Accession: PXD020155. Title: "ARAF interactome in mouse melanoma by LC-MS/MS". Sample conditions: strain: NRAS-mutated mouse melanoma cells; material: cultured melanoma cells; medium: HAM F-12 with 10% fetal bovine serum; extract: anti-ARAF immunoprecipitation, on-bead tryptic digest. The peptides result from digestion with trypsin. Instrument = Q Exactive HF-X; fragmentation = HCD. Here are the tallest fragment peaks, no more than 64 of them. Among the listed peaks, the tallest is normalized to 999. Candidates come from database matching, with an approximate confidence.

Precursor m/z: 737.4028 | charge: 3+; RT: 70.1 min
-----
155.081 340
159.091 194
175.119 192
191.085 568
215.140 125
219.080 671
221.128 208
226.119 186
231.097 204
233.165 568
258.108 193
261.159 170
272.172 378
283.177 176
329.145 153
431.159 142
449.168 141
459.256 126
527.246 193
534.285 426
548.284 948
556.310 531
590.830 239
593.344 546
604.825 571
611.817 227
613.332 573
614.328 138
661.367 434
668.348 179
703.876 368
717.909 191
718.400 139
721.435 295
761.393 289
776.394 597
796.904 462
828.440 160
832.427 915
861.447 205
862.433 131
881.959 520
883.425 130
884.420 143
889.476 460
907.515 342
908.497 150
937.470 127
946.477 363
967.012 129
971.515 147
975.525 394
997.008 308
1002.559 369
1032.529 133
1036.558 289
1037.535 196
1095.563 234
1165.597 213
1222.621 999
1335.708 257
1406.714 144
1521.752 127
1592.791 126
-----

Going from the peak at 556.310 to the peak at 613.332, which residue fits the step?
Observed difference: 57.022. Matching residue: glycine (G). Residue mass: 57.021.

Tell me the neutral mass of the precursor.
In daltons, 2209.187, from (m/z − 1.00728) × 3.

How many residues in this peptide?
20 residues.

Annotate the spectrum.
221.13 y(5)-H2O²⁺, 233.17 a(2), 261.16 b(2), 459.26 y(5), 548.28 b(9)²⁺, 556.31 y(6), 604.83 b(10)²⁺, 613.33 y(7), 661.37 b(11)²⁺, 717.91 b(12)²⁺, 776.39 y(8), 861.45 b(7), 889.48 y(9), 967.01 y(18)-NH3²⁺, 975.53 y(18)²⁺, 1002.56 y(10), 1095.56 b(9)

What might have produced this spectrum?
FISEDRLPHLLLYGPPGTGK (prob. 0.99)
Probably co-isolated: M[+15.9949]ATEVAADALGEEWKGYVVR/3 at m/z 737.70, with 175.12 y(1), 219.08 b(2), 449.17 b(4), 593.34 y(5), 721.44 y(6), 907.52 y(7), 1036.56 y(8), 1165.60 y(9), 1222.62 y(10), 1335.71 y(11)